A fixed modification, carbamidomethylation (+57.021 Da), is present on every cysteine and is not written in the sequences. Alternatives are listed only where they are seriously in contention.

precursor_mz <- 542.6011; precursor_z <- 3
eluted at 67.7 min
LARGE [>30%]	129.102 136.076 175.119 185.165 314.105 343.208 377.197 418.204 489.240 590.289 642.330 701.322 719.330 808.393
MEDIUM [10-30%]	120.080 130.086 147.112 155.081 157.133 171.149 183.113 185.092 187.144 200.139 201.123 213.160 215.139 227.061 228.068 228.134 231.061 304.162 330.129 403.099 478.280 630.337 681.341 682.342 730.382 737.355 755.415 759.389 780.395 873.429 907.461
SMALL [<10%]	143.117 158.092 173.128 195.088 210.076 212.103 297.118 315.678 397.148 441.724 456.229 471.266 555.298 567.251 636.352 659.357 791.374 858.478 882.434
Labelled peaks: 304.162 y2 +RE | 418.204 y3 +N | 489.240 y4 +A | 590.289 y5 +T | 719.330 y6 +E | 228.134 b2 +NL | 478.280 b4 +IH | 737.355 b7 +GSD | 808.393 b8 +A | 907.461 b9 +V | 701.322 y6-H2O | 791.374 b8-NH3 | 200.139 a2 | 780.395 a8 | 397.148 int. HGSD
Best candidate: NLIHGSDAVETANRE (confidence 99%)
Calculated mass: 1624.7805 Da
Intensity explained: 32%
Cleavages seen: 9 of 14
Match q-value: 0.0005
Residues whose order the peaks leave open: N1-L2, I3-H4, G5-D7, R14-E15

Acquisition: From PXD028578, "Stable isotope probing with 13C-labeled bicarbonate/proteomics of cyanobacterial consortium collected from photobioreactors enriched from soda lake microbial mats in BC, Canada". Source organism: Phormidium sp. OSCR. Conditions of this sample: material: cell pellet; treatment: 13C-bicarbonate (2% 13C); setting: stirred photobioreactor, 16:8 h light:dark. Peptides were generated by digestion with trypsin. For these measurements the instrument was Q Exactive and fragmentation was done by HCD.